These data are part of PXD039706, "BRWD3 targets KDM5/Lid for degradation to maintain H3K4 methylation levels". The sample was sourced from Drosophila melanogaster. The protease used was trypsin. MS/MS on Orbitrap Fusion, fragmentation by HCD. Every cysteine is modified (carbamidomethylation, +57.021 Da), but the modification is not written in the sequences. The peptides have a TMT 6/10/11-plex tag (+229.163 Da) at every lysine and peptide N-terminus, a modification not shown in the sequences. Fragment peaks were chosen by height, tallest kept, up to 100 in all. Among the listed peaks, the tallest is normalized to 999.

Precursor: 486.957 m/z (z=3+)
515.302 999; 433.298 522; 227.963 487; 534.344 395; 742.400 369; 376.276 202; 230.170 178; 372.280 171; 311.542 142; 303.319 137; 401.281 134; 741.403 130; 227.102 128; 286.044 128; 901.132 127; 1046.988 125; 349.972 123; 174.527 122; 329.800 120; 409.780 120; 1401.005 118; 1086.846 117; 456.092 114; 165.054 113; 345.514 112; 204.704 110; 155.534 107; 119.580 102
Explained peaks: 227.10 is int(PE), 230.17 is tag ion, 372.28 is a2, 376.28 is y1, 433.30 is y2, 515.30 is b3, 534.34 is y3, 741.40 is b5
Likeliest peptide: GLDPEALTGK
Confidence: firm
Monoisotopic mass: 1457.8495 Da | Explained intensity: 47%